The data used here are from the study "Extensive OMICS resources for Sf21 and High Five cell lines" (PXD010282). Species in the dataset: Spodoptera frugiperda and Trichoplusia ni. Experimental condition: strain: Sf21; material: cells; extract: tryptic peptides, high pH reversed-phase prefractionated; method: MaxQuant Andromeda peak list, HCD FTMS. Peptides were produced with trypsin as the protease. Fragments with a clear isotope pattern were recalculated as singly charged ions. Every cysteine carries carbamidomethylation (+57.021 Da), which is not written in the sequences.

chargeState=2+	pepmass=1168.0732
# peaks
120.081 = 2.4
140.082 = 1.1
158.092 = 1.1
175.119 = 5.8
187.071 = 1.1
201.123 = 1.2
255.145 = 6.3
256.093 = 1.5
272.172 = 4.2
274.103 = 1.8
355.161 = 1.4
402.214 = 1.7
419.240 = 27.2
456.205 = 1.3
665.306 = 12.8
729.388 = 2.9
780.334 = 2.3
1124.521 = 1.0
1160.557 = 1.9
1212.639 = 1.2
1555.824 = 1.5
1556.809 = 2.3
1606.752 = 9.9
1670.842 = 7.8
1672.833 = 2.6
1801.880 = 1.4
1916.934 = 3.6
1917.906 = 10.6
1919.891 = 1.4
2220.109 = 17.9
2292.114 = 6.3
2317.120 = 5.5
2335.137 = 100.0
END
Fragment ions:
m/z 175.119: y1 +R
m/z 272.172: y2 +P
m/z 419.240: y3 +F
m/z 665.306: y5 +MD
m/z 780.334: y6 +D
m/z 1606.752: y13
m/z 2220.109: y19
m/z 187.071: b2 +DA
m/z 274.103: b3 +S
m/z 729.388: b7
m/z 1212.639: b11
m/z 1555.824: b14 +TIE
m/z 1670.842: b15 +D
m/z 1801.880: b16 +M
m/z 158.092: y1-NH3
m/z 255.145: y2-NH3
m/z 402.214: y3-NH3
m/z 256.093: b3-H2O
m/z 355.161: b4-H2O
m/z 456.205: b5-H2O
m/z 2335.137: parent
m/z 201.123: VT internal
m/z 120.081: imm(F)
Top candidate: DASVTVRPTWVTIEDMDFPR (0.99)
Modifications: none
Chemical formula: C103H159N27O33S
Calculated mass: 2334.1314 Da
Error: +0.2 ppm
Share of listed intensity explained: 86%
Bonds covered: 11 of 19
Measured neutral mass: 2334.132 Da
Residues the ladder does not order: V4-R7, P8-V11, T12-E14